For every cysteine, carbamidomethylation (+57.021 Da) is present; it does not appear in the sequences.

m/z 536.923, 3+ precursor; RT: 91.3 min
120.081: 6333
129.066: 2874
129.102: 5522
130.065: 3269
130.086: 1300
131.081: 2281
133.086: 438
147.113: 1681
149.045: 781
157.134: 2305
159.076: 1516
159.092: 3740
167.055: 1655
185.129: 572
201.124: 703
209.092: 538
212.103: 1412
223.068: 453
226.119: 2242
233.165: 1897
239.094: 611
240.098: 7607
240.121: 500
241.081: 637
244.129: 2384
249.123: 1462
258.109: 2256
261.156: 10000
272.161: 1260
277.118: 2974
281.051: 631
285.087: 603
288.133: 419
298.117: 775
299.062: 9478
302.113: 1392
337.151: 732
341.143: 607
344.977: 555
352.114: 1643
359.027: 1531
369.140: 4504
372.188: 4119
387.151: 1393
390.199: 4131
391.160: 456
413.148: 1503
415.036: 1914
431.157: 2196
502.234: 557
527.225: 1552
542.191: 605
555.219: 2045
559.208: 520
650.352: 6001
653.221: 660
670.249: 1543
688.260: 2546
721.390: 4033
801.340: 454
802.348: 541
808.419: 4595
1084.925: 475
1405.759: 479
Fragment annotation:
y1	147.113
y2	261.156
y2++	131.081
y3	390.199
y5	650.352
y6	721.390
y7	808.419
b2	258.109
b3	387.151
b5	688.260
b6	801.340
y1-H2O	129.102
y1-NH3	130.086
y2-NH3	244.129
y3-H2O	372.188
b2-H2O	240.098
b2-NH3	241.081
b3-H2O	369.140
b4-H2O	555.219
b5-H2O	670.249
AL-CO internal	157.134
SA internal	159.076
AL internal	185.129
LS internal	201.124
FE-CO internal	249.123
LSA internal	272.161
FE internal	277.118
WD internal	302.113
FEN internal	391.160
EWD-H2O internal	413.148
EWD internal	431.157
WDLS internal	502.234
F immonium	120.081
W immonium	159.092
Suggested sequence: EQEWDLSALFENK (confidence 99%)
PTMs: none | Elemental formula: C72H105N17O25 | Share of listed intensity explained: 70% | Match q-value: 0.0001

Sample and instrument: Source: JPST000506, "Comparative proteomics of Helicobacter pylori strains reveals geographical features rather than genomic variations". Sample details: organism: Helicobacter pylori. The sample was digested using trypsin.